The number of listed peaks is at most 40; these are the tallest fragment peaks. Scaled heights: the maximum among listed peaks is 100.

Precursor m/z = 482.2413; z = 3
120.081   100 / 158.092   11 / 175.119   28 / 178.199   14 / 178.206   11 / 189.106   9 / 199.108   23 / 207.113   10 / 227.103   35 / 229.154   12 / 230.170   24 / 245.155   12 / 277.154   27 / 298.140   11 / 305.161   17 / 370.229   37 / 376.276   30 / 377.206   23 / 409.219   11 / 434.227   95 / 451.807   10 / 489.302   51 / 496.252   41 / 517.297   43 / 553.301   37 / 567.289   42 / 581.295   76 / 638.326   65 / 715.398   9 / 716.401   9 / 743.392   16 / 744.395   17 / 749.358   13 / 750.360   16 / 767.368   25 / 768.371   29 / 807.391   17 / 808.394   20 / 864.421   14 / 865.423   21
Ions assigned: 175.119 -> y1, 409.219 -> y3, 496.252 -> y4, 567.289 -> y5, 638.326 -> y6, 767.368 -> y7, 864.421 -> y8, 377.206 -> b1, 434.227 -> b2, 581.295 -> b3, 807.391 -> b5, 158.092 -> y1-NH3, 305.161 -> y2-NH3, 749.358 -> y7-H2O, 370.229 -> b2-CH4SO, 517.297 -> b3-CH4SO, 743.392 -> b5-CH4SO, 553.301 -> a3, 199.108 -> int(PE-CO), 227.103 -> int(PE), 298.140 -> int(PEA), 120.081 -> imm(F), 230.170 -> intact tag
Ranked matches:
#1 [+229.1629]-M[+15.9949]GFPEAASSFR, probability 99%
Molecular formula: C61[13C]4H98N15[15N]O19S
Error: +0.1 ppm
Share of listed intensity explained: 73%
Backbone bonds with an ion: 9 of 10
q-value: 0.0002
Species: Mus musculus
Residues the ladder does not order: S9-F10

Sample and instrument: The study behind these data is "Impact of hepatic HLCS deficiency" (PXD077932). The analysed material came from Mus musculus. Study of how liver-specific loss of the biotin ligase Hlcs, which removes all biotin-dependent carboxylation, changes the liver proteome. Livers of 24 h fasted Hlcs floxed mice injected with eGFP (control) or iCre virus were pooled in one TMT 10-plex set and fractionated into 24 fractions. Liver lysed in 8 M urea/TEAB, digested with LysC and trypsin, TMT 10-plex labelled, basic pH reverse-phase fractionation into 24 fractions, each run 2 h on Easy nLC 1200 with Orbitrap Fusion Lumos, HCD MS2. Sample details: run type: fraction series; material: liver; genotype: Hlcs floxed; time: 24 h fasted; tmt mix: eGFP-injected control and iCre-injected Hlcs liver knockout; fraction: 13. Proteins were subjected to digestion with trypsin. The mass spectrometer used was Orbitrap Fusion Lumos, with HCD as the fragmentation method.